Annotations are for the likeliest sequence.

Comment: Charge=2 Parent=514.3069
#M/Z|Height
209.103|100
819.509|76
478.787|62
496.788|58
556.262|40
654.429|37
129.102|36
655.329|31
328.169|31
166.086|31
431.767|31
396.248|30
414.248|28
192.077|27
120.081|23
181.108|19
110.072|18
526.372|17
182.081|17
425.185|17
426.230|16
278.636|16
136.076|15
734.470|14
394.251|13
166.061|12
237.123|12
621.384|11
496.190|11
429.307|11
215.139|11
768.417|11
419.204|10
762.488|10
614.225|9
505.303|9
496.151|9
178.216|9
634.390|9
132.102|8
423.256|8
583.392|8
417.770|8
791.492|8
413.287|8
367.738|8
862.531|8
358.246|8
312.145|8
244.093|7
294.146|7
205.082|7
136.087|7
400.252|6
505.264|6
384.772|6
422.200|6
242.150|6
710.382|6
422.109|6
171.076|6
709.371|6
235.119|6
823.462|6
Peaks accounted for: 166.09 -> y1 +F | 237.12 -> y2 +A | 294.15 -> y3 +G | 634.39 -> y6 +KVL | 762.49 -> y7 +K | 819.51 -> y8 +G | 478.79 -> y9 2+ +H | 209.10 -> b2 +AH | 621.38 -> b6 | 734.47 -> b7 +L | 367.74 -> b7 2+ | 791.49 -> b8 +G | 396.25 -> b8 2+ | 862.53 -> b9 +A | 431.77 -> b9 2+ | 423.26 -> b9-NH3 2+ | 181.11 -> a2 | 505.30 -> precursor-H2O 2+ | 242.15 -> internal LGA | 413.29 -> internal GKKV | 110.07 -> imm H | 120.08 -> imm F
Possible identities:
  AHGKKVLGAF	firm, 99%
Modifications: none
Formula: C48H78N14O11
Explained intensity: 45%
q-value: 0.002
Residues the ladder does not order: K5-V6

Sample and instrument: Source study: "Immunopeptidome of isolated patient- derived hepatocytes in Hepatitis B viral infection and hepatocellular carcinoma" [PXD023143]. Taxonomy: Homo sapiens. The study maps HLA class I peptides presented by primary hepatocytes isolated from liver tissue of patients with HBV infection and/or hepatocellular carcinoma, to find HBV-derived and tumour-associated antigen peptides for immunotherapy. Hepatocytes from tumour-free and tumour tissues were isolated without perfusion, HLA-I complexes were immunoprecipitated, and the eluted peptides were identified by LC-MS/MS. Experimental condition: extract: HLA-I bound peptides (immunoprecipitation). The samples were not digested with a protease. Fragmentation was carried out by HCD, with Orbitrap Fusion Lumos as the instrument.